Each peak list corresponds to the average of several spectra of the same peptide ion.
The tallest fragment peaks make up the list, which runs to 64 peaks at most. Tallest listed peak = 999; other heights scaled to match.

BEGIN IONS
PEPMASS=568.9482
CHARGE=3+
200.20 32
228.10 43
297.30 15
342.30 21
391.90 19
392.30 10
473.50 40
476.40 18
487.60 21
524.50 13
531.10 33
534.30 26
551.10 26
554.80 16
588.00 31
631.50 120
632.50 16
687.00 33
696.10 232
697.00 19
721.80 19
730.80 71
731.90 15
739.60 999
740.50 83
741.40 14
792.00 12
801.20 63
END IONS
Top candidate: NLSESNDYVPRPASR (very high)
Molecular formula: C71H113N23O26 | Share of listed intensity explained: 74% | Cleavages seen: 6 of 14 | Source protein: tRNA (guanine-N(7)-)-methyltransferase (trmB, P0A8I5) | Residues: 200-214 | Taxon: Escherichia coli | Order not shown by the fragments: N1-L2, N6-D7, Y8-V9, P10-R15
Assignments:
200.20 a2
228.10 b2
342.30 y6^2
473.50 y8^2
588.00 y10^2
631.50 y11^2
696.10 y12^2
739.60 y13^2

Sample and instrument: The analysed material came from Escherichia coli. Fragmentation by CID. Low-resolution MS/MS; allow 0.5 m/z on fragment masses.